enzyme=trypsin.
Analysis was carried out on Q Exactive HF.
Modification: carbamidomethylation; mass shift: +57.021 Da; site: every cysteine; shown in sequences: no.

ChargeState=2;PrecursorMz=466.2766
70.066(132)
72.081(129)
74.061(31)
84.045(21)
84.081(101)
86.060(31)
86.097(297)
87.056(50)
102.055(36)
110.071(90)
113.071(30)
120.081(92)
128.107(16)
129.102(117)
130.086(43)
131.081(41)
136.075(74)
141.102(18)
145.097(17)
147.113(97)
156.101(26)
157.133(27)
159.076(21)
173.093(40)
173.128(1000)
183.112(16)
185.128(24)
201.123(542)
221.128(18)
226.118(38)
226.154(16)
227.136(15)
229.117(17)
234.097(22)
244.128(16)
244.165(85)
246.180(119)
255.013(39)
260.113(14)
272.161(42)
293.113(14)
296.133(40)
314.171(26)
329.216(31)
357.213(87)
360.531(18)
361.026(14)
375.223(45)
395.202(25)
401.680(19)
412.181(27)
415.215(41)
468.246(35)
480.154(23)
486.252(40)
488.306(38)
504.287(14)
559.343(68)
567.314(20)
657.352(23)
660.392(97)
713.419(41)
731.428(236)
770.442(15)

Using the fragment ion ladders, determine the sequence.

Neutral mass 930.539 Da (precursor m/z 466.2766, 2+).

The y ions, taken from the C-terminus, build up from water plus a proton (19.018):
y1 147.113: +128.095 = K
y2 246.180: +99.067 = V
y3 375.223: +129.043 = E
y4 488.306: +113.083 = L/I
y5 559.343: +71.037 = A
y6 660.392: +101.049 = T
y7 731.428: +71.036 = A
Spacing between the final y ion and MH+: 200.12 = tentatively L/I + S, or T + V, order unknown

b-ion series, N-terminus onward, starting at 1.007 (a proton):
b2 201.123: +200.116 = tentatively L/I + S, or T + V, order unknown
b3 272.161: +71.038 = A

These steps get as far as (200.116 Da)ATALEVK, leaving the gaps open. Each L may be isoleucine.

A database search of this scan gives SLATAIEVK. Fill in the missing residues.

- SL: calculated 200.116, observed 200.116
The whole peptide comes to 930.539 Da, against 930.539 measured.

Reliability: 99%
Annotated peaks: Imm-V 72.081 | Imm-T 74.061 | Imm-E-H2O 84.045 | Imm-K-NH3 84.081 | Imm-L/I 86.097 | Imm-E 102.055 | y1-H2O 129.102 | y1-NH3 130.086 | internal-AT-CO 145.097 | y1 147.113 | internal-LA-CO 157.133 | internal-AT 173.093 | a2 173.128 | b2-H2O 183.112 | internal-LA 185.128 | b2 201.123 | internal-ATA-H2O 226.118 | internal-EV 229.117 | internal-ATA 244.128 | a3 244.165 | y2 246.180 | b3 272.161 | internal-AIE 314.171 | y3-H2O 357.213 | y3 375.223 | internal-TAIE 415.215 | y4 488.306 | y5 559.343 | y6 660.392 | y7-H2O 713.419 | y7 731.428